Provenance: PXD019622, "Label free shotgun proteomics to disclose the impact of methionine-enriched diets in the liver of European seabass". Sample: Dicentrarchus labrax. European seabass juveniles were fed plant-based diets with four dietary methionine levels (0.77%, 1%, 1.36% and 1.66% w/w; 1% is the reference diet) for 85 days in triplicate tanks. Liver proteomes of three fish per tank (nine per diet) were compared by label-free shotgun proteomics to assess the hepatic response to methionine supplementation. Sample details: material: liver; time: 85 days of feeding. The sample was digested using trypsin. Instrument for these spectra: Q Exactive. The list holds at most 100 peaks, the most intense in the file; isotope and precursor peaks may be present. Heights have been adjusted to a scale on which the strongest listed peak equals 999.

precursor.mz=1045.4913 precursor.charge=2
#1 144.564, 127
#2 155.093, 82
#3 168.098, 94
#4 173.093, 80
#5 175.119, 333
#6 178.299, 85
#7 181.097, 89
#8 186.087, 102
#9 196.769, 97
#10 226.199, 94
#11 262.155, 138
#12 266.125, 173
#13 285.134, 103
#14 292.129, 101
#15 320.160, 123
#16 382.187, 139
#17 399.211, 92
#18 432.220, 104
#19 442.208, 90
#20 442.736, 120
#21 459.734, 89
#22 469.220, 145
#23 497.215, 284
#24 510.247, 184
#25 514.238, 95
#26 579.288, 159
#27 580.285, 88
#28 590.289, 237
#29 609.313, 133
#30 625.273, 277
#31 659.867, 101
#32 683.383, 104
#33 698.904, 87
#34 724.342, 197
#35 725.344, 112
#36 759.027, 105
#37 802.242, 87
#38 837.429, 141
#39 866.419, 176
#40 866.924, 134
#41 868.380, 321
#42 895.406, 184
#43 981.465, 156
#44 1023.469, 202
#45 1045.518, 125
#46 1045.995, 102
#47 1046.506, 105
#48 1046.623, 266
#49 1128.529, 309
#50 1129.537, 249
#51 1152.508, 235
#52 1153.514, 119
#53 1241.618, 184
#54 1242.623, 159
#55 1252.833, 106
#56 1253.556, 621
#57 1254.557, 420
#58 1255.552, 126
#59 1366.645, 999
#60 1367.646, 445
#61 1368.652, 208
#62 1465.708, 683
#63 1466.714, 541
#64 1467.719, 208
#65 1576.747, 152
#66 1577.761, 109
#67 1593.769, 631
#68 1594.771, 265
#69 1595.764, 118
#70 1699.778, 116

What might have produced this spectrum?
1. DPFHQVLTEQGC(+57.02)VFQER	0.99

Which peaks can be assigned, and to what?
175.119: y1
432.220: y3
579.288: y4
895.406: y7
1023.469: y8
1152.508: y9
1253.556: y10
1366.645: y11
1465.708: y12
1593.769: y13
497.215: b4
625.273: b5
724.342: b6
837.429: b7
1576.747: y13-NH3
469.220: a4
186.087: internal QG
266.125: internal HQ
285.134: internal FH
382.187: internal PFH
510.247: internal PFHQ
609.313: internal PFHQV
725.344: b6 13C
1153.514: y9 13C
1254.557: y10 13C
1255.552: y10 13C2
1367.646: y11 13C
1368.652: y11 13C2
1466.714: y12 13C
1467.719: y12 13C2
1577.761: y13-NH3 13C
1594.771: y13 13C
1595.764: y13 13C2

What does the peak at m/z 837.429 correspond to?
It is b7 at m/z 837.429: the first 7 residues (DPFHQVL), charge 1+.

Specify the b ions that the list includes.
b4, b5, b6 and b7.

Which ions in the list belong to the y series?
y1, y3, y4, y7, y8, y9, y10, y11, y12 and y13.